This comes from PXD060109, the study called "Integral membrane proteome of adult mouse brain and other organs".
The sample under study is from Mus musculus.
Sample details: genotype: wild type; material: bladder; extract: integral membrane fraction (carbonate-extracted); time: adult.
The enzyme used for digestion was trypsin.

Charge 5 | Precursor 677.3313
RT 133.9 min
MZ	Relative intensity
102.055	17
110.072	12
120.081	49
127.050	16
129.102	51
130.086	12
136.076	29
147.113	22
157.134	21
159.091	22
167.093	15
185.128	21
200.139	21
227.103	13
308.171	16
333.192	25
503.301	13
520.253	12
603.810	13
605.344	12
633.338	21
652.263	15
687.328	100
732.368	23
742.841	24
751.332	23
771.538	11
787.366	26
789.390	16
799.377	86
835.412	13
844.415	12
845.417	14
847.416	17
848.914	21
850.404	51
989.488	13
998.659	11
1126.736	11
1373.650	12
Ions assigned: 147.113 = y1, 333.192 = y2, 503.301 = y4, 989.488 = y8, 1373.650 = y12, 687.328 = y12++, 787.366 = y14++, 308.171 = b2, 652.263 = b5, 751.332 = b6, 850.404 = b7, 603.810 = b10++, 799.377 = b13++, 848.914 = b14++, 129.102 = y1-H2O, 130.086 = y1-NH3, 742.841 = y13-H2O++, 167.093 = a1, 157.134 = IA-CO internal, 185.128 = IA internal, 227.103 = EP internal, 102.055 = immonium E, 110.072 = immonium H, 120.081 = immonium F, 159.091 = immonium W
Suggested sequence: H[+57.0215]LNDDVVKIDFEDVIAEPEGTHSFDGIWK
Posterior probability: 0.60
Also possible: [+57.0215]-HLNDDVVKIDFEDVIAEPEGTHSFDGIWK (0.15)
Observed mass: 3381.620 Da